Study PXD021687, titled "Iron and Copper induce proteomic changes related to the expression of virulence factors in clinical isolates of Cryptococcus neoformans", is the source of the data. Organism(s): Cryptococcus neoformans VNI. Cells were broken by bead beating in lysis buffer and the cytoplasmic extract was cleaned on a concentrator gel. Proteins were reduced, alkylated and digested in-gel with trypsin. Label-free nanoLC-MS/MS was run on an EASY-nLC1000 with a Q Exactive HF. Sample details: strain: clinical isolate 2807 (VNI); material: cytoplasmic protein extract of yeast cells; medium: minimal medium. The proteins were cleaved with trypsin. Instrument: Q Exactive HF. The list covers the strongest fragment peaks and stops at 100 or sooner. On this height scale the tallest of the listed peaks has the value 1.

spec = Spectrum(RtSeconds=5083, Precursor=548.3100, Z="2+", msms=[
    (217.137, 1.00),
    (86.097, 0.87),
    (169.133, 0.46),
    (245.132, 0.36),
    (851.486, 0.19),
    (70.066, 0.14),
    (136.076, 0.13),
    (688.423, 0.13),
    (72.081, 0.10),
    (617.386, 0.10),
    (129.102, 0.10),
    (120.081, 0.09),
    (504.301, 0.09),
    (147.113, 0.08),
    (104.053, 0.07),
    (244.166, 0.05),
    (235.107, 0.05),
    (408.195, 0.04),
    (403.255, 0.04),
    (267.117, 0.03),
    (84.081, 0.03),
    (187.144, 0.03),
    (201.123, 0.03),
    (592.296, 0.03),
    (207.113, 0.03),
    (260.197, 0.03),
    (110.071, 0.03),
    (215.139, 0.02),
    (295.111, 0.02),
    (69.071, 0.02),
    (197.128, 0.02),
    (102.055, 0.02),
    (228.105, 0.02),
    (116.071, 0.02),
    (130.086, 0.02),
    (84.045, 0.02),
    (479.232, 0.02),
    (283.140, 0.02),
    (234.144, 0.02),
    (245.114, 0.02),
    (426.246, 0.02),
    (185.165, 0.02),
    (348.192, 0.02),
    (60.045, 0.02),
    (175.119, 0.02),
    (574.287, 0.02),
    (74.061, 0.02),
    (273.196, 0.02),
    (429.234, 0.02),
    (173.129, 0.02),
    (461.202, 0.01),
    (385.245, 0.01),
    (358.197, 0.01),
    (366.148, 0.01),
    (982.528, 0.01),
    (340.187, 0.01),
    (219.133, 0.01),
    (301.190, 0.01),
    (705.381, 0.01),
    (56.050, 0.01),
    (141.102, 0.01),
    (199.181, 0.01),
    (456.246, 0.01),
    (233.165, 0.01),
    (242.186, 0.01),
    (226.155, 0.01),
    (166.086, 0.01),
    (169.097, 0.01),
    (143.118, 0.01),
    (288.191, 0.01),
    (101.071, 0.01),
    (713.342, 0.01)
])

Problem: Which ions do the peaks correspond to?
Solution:
74.061	immonium T
84.081	immonium K-NH3
86.097	immonium L/I
104.053	immonium M
129.102	y1-H2O+
130.086	y1-NH3+
136.076	immonium Y
147.113	y1+
187.144	int(LT-CO)
197.128	int(LT-H2O)
207.113	int(YA-CO)
215.139	int(LT)
217.137	a2+
235.107	int(YA)
242.186	y2-H2O+
245.114	int(TE[+14.0157])
245.132	b2+
260.197	y2+
267.117	int(MY-CO)
295.111	int(MY)
340.187	int(LTE[+14.0157]-H2O)
348.192	int(YAL)
358.197	int(LTE[+14.0157])
366.148	int(MYA)
385.245	y3-H2O+
403.255	y3+
408.195	b3+
426.246	y7++
429.234	int(ALTE[+14.0157])
479.232	b4+
504.301	y4+
617.386	y5+
688.423	y6+
851.486	y7+
982.528	y8+

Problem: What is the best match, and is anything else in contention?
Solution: IMYALTE[+14.0157]IK 0.90

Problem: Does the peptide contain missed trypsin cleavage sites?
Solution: Zero.

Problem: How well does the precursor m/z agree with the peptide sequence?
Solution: Against the calculated m/z of 548.3096, the error is +0.8 ppm.

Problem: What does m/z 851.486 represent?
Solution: The signal at m/z 851.486 is annotated y7+: the last 7 residues (YALTEIK), charge 1+.

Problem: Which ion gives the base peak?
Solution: m/z: 217.137 | Ion: a2+ | Description: the first 2 residues (IM), charge 1+, minus CO